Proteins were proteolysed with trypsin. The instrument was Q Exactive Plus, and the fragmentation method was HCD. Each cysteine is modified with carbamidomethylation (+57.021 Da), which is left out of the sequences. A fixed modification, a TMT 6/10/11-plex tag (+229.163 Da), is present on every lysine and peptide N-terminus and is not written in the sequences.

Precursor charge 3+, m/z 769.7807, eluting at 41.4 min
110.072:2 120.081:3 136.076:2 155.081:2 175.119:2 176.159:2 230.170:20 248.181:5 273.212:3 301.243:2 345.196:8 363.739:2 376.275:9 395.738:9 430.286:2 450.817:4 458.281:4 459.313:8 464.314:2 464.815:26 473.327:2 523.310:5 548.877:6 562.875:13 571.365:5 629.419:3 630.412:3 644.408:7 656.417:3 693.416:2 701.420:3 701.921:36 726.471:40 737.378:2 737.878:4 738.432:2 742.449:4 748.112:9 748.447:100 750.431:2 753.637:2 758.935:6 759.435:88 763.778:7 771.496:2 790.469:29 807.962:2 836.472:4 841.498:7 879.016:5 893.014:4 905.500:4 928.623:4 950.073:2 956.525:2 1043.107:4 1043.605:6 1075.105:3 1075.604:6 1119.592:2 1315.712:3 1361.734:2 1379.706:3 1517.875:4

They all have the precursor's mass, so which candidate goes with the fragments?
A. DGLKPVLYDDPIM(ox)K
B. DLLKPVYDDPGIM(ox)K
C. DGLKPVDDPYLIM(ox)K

Option B. Series b and y, matched ions: 5 for A, 19 for B and 5 for C.

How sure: confident
Ions assigned: [(376.275, "y1"), (523.310, "y2"), (693.416, "y4"), (790.469, "y5"), (395.738, "y5++"), (905.500, "y6"), (1379.706, "y10"), (345.196, "b1"), (458.281, "b2"), (571.365, "b3"), (928.623, "b4"), (464.815, "b4++"), (562.875, "b6++"), (644.408, "b7++"), (701.921, "b8++"), (759.435, "b9++"), (807.962, "b10++"), (836.472, "b11++"), (893.014, "b12++"), (459.313, "y2-CH4SO"), (629.419, "y4-CH4SO"), (726.471, "y5-CH4SO"), (363.739, "y5-CH4SO++"), (841.498, "y6-CH4SO"), (956.525, "y7-CH4SO"), (1119.592, "y8-CH4SO"), (1315.712, "y10-CH4SO"), (750.431, "b9-H2O++"), (430.286, "a2"), (748.447, "p-CH4SO+++"), (763.778, "p-H2O+++"), (155.081, "PG internal"), (136.076, "imm. Y"), (230.170, "whole tag")]